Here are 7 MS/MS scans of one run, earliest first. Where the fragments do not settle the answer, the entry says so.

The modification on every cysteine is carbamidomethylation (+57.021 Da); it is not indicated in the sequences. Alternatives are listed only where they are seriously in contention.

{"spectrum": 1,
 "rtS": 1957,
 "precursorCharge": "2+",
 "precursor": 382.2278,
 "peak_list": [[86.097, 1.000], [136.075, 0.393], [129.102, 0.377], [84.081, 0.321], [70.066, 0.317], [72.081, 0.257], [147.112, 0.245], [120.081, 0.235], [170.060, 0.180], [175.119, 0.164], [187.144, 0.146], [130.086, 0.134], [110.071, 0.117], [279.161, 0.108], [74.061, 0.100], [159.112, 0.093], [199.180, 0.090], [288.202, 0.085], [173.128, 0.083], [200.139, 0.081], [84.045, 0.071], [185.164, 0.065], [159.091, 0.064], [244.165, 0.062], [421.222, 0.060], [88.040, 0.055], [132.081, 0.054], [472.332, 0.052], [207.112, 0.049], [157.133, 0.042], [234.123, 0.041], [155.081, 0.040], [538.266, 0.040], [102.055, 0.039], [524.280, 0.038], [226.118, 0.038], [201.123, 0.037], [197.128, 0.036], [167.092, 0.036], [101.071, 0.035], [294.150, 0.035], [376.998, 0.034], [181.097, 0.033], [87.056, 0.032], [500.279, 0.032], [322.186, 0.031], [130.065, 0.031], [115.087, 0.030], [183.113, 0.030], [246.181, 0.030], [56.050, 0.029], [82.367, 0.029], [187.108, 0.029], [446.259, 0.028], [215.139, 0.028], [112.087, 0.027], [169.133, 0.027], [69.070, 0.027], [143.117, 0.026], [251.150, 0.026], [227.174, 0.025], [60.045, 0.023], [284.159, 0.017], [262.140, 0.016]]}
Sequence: not identified

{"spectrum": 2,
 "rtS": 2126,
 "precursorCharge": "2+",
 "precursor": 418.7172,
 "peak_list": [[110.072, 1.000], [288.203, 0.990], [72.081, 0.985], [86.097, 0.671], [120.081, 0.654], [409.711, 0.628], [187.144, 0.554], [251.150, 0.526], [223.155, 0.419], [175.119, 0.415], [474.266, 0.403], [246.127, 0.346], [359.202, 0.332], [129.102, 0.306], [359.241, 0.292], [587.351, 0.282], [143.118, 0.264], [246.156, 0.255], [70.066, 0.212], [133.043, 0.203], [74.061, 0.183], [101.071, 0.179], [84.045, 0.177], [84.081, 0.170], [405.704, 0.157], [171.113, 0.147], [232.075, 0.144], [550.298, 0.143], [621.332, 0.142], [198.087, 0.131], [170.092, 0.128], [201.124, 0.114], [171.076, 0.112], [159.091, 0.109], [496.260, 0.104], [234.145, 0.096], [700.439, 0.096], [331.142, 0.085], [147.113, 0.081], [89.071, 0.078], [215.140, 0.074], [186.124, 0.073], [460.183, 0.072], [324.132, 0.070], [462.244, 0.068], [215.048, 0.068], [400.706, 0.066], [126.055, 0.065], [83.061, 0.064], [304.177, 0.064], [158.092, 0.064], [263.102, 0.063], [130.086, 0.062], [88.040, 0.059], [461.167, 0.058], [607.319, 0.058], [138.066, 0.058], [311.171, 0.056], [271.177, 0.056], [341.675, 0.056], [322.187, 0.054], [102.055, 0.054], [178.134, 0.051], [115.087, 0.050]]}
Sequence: QSFDLAR
Chance of being right: 0.90
Chemical formula: C36H57N11O12; Source protein: Uncharacterized protein (107980893, A0A7M7IQM1); Protein positions: 183-189; Species: Nasonia vitripennis; Stretches of unproven order: Q1-S2
Ions assigned: y1 = 175.119 | y2 = 246.156 | y3 = 359.241 | y4 = 474.266 | y5 = 621.332 | y5++ = 311.171 | y1-NH3 = 158.092 | b2-H2O = 198.087 | b4-H2O = 460.183 | b4-NH3 = 461.167 | a1 = 101.071 | precursor-H2O++ = 409.711 | immonium Q-NH3 = 84.045 | immonium L/I = 86.097 | immonium D = 88.040 | immonium F = 120.081

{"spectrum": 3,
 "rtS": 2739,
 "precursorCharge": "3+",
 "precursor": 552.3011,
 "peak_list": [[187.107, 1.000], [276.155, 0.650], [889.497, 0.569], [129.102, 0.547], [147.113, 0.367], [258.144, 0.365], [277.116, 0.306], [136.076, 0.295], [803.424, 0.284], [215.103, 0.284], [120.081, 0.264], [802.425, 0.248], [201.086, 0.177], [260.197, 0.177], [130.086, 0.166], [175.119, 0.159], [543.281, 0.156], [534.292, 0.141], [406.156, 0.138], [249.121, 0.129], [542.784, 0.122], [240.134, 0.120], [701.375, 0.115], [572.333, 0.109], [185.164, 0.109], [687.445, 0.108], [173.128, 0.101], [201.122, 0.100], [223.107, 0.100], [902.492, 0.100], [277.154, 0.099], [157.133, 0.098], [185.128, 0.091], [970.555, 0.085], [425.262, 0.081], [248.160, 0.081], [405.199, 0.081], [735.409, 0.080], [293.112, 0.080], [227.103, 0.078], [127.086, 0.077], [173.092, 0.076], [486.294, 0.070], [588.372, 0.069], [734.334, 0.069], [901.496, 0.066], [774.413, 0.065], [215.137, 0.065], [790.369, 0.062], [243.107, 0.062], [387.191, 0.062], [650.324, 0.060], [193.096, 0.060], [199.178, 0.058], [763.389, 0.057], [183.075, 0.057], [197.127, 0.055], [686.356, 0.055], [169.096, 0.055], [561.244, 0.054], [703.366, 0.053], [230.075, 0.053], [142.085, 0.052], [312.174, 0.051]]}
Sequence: ANHRVPQVAQELHR
Chance of being right: 0.75
Ions assigned: y1 = 175.119 | y2 = 312.174 | y3 = 425.262 | y12++ = 735.409 | b7 = 803.424 | b8 = 902.492 | b10-NH3++ = 542.784 | b10-NH3++ isotope = 543.281

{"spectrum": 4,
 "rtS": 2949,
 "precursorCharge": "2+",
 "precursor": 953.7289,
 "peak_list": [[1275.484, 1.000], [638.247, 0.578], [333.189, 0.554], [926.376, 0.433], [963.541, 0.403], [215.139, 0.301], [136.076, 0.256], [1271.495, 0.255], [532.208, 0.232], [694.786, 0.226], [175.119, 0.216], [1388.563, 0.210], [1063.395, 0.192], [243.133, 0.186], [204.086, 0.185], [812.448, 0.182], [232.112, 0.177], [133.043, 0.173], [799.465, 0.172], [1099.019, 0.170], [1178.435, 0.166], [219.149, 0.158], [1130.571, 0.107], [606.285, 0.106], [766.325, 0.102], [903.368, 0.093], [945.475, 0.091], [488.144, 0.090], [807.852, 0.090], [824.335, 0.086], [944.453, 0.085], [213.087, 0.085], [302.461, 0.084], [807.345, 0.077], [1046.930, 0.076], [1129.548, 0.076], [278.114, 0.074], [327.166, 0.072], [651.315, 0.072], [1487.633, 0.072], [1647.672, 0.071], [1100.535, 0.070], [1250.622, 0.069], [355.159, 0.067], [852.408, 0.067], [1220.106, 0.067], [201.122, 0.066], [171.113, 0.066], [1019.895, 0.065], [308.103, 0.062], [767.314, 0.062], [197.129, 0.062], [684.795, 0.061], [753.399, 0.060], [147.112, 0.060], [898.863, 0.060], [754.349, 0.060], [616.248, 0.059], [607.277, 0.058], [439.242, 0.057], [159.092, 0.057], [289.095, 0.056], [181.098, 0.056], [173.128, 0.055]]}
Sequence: no peptide assigned

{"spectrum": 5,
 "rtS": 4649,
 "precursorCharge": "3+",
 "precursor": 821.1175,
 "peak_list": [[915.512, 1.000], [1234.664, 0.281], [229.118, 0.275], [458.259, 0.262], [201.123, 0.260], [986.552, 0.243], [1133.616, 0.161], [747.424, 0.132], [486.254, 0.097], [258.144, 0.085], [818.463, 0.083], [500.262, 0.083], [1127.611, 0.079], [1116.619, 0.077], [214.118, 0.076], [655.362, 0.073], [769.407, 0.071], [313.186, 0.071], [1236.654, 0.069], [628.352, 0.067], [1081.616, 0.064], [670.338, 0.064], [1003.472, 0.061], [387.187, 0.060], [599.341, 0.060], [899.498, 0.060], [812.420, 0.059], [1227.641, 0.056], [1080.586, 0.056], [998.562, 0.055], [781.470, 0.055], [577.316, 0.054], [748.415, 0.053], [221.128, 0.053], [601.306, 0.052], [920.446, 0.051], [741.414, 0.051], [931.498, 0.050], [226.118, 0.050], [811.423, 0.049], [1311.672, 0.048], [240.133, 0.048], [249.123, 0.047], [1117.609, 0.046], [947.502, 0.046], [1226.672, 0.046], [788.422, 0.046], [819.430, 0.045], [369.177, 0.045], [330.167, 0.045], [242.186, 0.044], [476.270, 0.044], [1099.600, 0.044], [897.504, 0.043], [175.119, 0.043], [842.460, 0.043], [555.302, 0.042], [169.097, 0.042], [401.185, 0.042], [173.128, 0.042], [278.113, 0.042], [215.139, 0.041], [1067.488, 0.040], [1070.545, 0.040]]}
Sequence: unassigned
A peptide near this m/z would explain some peaks: VETGVLKPGM[Oxidation]VVTFAPAGLTTEVK/3 at m/z 820.78, with b2 = 229.118 | b3 = 330.167 | b4 = 387.187 | y4 = 476.270 | b5 = 486.254 | y5 = 577.316 | b6 = 599.341 | y7 = 747.424 | y8 = 818.463 | y9 = 915.512 | y10 = 986.552 | b11 = 1127.611 | y11 = 1133.616 | y12 = 1234.664

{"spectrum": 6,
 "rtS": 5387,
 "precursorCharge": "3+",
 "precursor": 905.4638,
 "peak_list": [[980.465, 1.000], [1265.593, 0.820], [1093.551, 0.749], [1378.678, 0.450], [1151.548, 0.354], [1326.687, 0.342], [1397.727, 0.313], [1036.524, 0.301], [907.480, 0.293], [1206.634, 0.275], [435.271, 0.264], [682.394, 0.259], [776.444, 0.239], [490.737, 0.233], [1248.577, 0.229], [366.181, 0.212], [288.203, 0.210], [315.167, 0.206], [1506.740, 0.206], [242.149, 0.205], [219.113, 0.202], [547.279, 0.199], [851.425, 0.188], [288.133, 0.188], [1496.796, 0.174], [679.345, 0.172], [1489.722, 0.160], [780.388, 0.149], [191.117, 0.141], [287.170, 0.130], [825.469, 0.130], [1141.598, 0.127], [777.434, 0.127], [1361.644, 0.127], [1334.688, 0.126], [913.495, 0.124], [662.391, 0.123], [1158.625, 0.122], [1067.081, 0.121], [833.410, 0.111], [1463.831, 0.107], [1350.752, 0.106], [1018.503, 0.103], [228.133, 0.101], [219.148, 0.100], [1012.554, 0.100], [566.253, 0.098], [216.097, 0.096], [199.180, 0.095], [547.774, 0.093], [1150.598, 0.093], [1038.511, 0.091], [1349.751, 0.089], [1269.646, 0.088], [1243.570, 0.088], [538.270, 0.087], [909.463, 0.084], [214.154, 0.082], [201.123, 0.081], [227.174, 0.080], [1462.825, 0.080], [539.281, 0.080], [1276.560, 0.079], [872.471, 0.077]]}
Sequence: no peptide assigned

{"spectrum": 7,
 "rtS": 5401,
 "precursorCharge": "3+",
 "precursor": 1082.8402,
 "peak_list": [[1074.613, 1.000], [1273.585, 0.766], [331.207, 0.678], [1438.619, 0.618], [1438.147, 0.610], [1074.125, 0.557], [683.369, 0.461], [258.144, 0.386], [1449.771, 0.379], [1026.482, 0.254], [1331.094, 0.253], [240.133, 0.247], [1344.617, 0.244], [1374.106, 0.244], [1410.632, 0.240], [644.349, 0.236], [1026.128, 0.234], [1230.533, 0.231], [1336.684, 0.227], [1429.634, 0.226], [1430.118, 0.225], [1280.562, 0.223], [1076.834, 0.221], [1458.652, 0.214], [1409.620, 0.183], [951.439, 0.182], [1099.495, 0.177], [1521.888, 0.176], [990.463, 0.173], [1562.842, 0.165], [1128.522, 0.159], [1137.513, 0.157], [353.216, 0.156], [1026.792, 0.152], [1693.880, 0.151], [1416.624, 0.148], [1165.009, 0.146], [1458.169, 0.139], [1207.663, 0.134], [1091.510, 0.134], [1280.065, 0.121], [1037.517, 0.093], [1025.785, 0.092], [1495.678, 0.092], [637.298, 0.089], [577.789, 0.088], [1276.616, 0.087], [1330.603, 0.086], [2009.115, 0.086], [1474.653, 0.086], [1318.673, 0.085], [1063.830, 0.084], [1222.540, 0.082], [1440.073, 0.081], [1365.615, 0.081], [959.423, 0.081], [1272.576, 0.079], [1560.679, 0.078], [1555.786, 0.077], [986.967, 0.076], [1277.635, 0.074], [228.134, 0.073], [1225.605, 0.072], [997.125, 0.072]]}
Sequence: not identified

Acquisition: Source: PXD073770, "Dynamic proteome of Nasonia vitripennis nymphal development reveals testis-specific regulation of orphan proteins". The sample was obtained from Nasonia vitripennis. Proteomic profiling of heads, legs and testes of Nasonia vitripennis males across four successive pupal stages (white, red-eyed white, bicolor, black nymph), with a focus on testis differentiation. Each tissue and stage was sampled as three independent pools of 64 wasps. Cleavage enzyme: trypsin. Source instrument: Q Exactive HF.